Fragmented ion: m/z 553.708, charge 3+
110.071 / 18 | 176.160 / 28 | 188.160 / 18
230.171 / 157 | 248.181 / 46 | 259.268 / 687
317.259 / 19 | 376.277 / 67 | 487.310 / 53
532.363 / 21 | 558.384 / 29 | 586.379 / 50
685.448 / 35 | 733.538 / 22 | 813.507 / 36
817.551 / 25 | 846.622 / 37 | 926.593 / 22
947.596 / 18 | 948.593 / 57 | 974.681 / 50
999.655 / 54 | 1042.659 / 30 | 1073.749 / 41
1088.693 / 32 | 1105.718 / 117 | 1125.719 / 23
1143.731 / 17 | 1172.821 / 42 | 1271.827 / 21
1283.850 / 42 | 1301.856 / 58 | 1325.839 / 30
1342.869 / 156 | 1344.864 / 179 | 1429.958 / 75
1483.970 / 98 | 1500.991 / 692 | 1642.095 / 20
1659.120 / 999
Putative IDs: {"[TMT6plex]-KEVVQLK[TMT6plex]K[TMT6plex]": 0.70, "K[TMT6plex]EVVQLK[TMT6plex]K[TMT6plex]": 0.15}
The site of the modification is ambiguous.
From protein: Small ribosomal subunit protein uS2 (rpsB, P21464) | Residues: 132-139 | Organism: Bacillus subtilis | Measured neutral mass: 1658.102 Da
Fragment matches for the first candidate:
ion	m/z
precursor	1659.12
cleaved tag	230.17
y1	376.28
y7	1301.86
b2	487.31
b3	586.38
y4	974.68
y6	1172.82
b7	1283.85
y5	1073.75
y3	846.62
b5	813.51
b4	685.45
a3	558.38
y2	733.54
b6	926.59

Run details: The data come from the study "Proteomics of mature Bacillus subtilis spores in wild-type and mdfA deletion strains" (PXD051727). Derived from Bacillus subtilis PY79. Conditions of this sample: strain: PY79; material: mature spores; extract: high pH reversed-phase peptide fraction; fraction: 6. Digestion was done with trypsin. These spectra were measured on Orbitrap Fusion.